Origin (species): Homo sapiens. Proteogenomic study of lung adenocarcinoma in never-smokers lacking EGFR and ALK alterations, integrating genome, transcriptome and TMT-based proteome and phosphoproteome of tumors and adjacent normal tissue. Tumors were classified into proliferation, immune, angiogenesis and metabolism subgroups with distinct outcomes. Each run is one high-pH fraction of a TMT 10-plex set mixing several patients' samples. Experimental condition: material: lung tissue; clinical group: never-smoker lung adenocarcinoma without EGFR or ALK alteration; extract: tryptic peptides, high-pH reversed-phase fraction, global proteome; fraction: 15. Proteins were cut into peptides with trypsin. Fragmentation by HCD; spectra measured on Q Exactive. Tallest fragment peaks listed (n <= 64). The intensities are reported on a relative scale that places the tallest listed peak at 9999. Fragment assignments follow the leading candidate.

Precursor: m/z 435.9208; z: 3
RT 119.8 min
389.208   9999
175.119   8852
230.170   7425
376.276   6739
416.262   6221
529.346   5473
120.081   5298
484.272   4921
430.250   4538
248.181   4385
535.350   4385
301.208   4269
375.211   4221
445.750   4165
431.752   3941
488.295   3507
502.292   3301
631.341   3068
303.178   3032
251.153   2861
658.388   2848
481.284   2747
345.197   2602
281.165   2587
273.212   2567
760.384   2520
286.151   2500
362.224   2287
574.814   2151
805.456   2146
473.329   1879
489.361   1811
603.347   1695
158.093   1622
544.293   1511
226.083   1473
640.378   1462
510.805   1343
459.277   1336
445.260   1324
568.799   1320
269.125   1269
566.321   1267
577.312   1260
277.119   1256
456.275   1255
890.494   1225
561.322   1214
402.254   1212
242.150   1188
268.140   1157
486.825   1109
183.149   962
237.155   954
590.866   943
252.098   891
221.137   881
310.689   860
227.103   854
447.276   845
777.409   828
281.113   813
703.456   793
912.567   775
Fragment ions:
175.119	y1
303.178	y2
416.262	y3
529.346	y4
658.388	y5
805.456	y6
481.284	y7^2
345.197	b1
251.153	b2^2
777.409	b4
389.208	b4^2
890.494	b5
445.750	b5^2
502.292	b6^2
566.321	b7^2
158.093	y1-17
286.151	y2-17
640.378	y5-18
484.272	b2-17
242.150	b2-18^2
631.341	b3-17
760.384	b4-17
430.250	precursor-17^3
277.119	int(FE)
120.081	immonium F
230.170	cleaved tag
Plausible peptides:
- [TMT6plex]-DRFELLQR, secure
Modifications: a TMT 6/10/11-plex tag on the N-terminus; Chemical formula: C55[13C]4H97N16[15N]O16; Calculated monoisotopic mass: 1304.7404 Da; Backbone bonds with an ion: 7 of 7; Taxon: Homo sapiens; Measured neutral mass: 1304.741 Da; Residues whose order the peaks leave open: none